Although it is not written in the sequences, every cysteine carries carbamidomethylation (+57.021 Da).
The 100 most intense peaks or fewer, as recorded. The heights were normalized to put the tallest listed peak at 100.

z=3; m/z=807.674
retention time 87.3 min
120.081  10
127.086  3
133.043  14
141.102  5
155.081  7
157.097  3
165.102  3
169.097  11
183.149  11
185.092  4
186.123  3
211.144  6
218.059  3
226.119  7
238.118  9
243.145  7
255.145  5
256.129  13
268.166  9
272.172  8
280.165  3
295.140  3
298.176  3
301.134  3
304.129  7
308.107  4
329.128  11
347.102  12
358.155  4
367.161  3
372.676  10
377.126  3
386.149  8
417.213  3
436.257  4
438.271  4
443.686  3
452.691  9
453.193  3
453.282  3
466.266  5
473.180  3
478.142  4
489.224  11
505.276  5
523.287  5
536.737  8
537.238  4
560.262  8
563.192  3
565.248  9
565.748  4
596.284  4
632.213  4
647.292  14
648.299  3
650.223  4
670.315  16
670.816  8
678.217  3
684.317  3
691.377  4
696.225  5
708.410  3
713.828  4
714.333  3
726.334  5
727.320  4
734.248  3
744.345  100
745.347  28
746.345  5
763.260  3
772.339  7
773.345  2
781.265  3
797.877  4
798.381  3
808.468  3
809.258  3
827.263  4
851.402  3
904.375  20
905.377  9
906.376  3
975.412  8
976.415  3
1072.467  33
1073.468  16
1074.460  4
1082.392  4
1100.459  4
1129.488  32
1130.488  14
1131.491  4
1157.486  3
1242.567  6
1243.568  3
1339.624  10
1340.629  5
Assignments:
272.172	y2 +PR
489.224	y4 +GC
560.262	y5 +A
647.292	y6 +S
744.345	y7 +P
372.676	y7 2+
904.375	y8 +C
452.691	y8 2+
975.412	y9 +A
1072.467	y10 +P
536.737	y10 2+
1129.488	y11 +G
565.248	y11 2+
1242.567	y12 +L
1339.624	y13 +P
670.315	y13 2+
713.828	y14 2+ +S
797.877	y16 2+ +PA
696.225	b6
827.263	b7 +M
1082.392	b10 +PAS
255.145	y2-NH3
726.334	y7-H2O
727.320	y7-NH3
443.686	y8-H2O 2+
678.217	b6-H2O
127.086	int(GP-CO)
141.102	int(PA-CO)
155.081	int(GP)
157.097	int(SP-CO)
169.097	int(PA)
183.149	int(PL-CO)
185.092	int(SP)
211.144	int(PL)
218.059	int(CG)
226.119	int(GPA)
238.118	int(PAS-H2O)
256.129	int(PAS)
268.166	int(PLG)
280.165	int(SPL-H2O)
298.176	int(SPL)
308.107	int(FC)
329.128	int(PAC)
347.102	int(CGE)
386.149	int(GPAC)
436.257	int(PLGPA)
466.266	int(PASPL)
473.180	int(PSAGC)
478.142	int(CGEM)
523.287	int(PASPLG)
596.284	int(PLGPAC)
120.081	F immonium
133.043	C(cam) immonium
453.193	y8 2+ isotope
537.238	y10 2+ isotope
565.748	y11 2+ isotope
648.299	y6 isotope
670.816	y13 2+ isotope
714.333	y14 2+ isotope
745.347	y7 isotope
746.345	y7 2nd isotope
798.381	y16 2+ isotope
905.377	y8 isotope
906.376	y8 2nd isotope
976.415	y9 isotope
1073.468	y10 isotope
1130.488	y11 isotope
1131.491	y11 2nd isotope
1243.568	y12 isotope
1340.629	y13 isotope
Best match: (fo)-SSFCGEMPASPLGPACPSAGCPR (prob. 0.30); alternatively S(fo)SFCGEMPASPLGPACPSAGCPR (prob. 0.20); alternatively SS(fo)FCGEMPASPLGPACPSAGCPR (prob. 0.20)

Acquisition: Sample: Homo sapiens. Conditions of this sample: strain: HEK 293 Jump In T-REx; material: cells; genotype: overexpression of strep-HA-tagged SLC15A3; treatment: doxycycline induction; dose: 1 µg/mL doxycycline; time: 24 h induction; medium: high-glucose DMEM with 10% FBS; extract: StrepTactin affinity purification. For digestion, trypsin was used. Which instrument and fragmentation? Q Exactive and HCD.